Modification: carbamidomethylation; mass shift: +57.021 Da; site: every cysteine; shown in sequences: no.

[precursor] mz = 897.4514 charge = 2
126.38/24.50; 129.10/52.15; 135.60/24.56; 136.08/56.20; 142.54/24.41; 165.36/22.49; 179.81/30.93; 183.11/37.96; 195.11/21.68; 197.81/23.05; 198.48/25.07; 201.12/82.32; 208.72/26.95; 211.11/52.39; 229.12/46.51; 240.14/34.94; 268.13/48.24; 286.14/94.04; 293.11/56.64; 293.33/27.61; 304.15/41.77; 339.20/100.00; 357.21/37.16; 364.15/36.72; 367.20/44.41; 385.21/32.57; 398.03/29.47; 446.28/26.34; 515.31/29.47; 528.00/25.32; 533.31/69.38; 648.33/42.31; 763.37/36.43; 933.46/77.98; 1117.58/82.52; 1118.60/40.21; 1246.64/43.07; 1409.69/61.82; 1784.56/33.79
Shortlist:
#1 EVGVYEALK(+42.01)DDSWLK (near certain)
Modifications: acetylation on K9
Chemical formula: C82H124N18O27
Theoretical neutral mass: 1792.8883 Da
Cleavages seen: 10 of 14
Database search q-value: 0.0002
Measured neutral mass: 1792.888 Da
Annotation:
129.10: y1-H2O
136.08: imm Y
201.12: a2
211.11: b2-H2O
229.12: b2
268.13: b3-H2O
286.14: b3
293.11: internal YE
357.21: a4
364.15: internal YEA
367.20: b4-H2O
385.21: b4
446.28: y3
533.31: y4
648.33: y5
763.37: y6
933.46: y7
1117.58: y9
1246.64: y10
1409.69: y11

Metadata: Derived from Mus musculus. Recorded for this sample: strain: 3T3-L1; material: differentiating adipocyte cells; extract: acetyl-lysine peptide immunoaffinity enrichment. Protein cleavage by trypsin. The instrument used was Q Exactive HF.